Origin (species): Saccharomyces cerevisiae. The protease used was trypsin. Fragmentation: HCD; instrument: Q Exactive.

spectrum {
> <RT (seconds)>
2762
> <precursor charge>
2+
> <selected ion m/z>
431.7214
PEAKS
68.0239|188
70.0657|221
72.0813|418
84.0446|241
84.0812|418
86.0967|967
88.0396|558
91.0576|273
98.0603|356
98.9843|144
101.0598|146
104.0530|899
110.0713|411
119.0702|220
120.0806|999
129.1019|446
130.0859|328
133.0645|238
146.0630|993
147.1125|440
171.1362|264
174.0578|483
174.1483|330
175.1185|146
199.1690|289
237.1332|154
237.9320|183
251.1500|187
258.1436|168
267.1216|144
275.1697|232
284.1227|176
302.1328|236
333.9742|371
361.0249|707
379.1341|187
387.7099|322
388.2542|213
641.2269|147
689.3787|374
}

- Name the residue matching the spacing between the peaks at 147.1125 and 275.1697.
  The separation is 128.0572, consistent with glutamine (Q) at residue mass 128.0586.

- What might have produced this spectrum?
  [Acetyl]-MDSVIQK, 98%

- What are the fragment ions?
  72.0813 = imm V; 84.0446 = imm Q-NH3; 84.0812 = imm K-NH3; 86.0967 = imm L/I; 88.0396 = imm D; 104.0530 = imm M; 129.1019 = y1-H2O; 130.0859 = y1-NH3; 146.0630 = a1; 147.1125 = y1; 174.0578 = b1; 258.1436 = y2-NH3; 275.1697 = y2; 284.1227 = int DSV-H2O; 302.1328 = int DSV; 388.2542 = y3; 689.3787 = y6

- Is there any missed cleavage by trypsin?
  Zero.